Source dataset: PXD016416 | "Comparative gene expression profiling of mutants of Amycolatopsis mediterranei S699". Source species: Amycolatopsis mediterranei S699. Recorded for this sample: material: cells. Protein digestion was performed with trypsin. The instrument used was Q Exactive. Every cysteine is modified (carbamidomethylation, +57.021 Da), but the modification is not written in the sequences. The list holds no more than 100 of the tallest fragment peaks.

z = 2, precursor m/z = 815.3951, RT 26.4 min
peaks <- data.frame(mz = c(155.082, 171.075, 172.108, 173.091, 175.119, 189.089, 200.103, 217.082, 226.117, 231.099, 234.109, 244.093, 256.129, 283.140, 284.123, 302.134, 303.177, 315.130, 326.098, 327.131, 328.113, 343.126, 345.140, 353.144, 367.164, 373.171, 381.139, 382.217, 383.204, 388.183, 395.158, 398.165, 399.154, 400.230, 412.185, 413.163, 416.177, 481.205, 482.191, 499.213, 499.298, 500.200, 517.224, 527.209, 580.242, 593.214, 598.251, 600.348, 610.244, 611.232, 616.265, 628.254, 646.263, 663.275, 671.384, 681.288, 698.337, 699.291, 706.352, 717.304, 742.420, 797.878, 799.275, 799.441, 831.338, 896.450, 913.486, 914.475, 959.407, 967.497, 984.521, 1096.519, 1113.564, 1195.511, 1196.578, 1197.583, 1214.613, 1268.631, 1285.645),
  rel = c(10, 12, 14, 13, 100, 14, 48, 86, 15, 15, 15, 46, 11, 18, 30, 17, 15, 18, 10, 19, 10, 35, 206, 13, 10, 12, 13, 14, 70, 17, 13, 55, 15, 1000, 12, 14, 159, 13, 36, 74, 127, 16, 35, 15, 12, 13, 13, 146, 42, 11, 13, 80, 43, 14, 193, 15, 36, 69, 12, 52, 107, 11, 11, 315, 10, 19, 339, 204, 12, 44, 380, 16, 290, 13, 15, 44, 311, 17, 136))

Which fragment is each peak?
400.230 -> y3, 984.521 -> y10, 913.486 -> y9, 799.441 -> y8, 1214.613 -> y12, 1113.564 -> y11, 345.140 -> b3, 671.384 -> y6, 416.177 -> b4, 600.348 -> y5, 1285.645 -> y13, 499.298 -> y4, 742.420 -> y7, 175.119 -> y1, 217.082 -> b2, 628.254 -> b6-H2O, 499.213 -> b5-H2O, 383.204 -> y3-NH3, 699.291 -> b7-H2O, 398.165 -> b4-H2O, 717.304 -> b7, 200.103 -> int(QA), 244.093 -> int(DQ), 1197.583 -> y12-NH3, 967.497 -> y10-NH3, 646.263 -> b6, 517.224 -> b5, 284.123 -> int(ATE-H2O), 327.131 -> b3-H2O, 896.450 -> y9-NH3, 315.130 -> int(DQA), 388.183 -> a4, 302.134 -> int(ATE), 1268.631 -> y13-NH3, 500.200 -> b5-NH3, 303.177 -> y2, 231.099 -> int(TE), 226.117 -> int(PQ), 399.154 -> b4-NH3, 172.108 -> int(QA-CO), 189.089 -> a2, 382.217 -> y3-H2O, 173.091 -> int(AT), 959.407 -> b10, 373.171 -> int(ATEA), 155.082 -> int(AT-H2O), 328.113 -> b3-NH3

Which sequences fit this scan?
1. TDQATEANGAATVPQR [99%]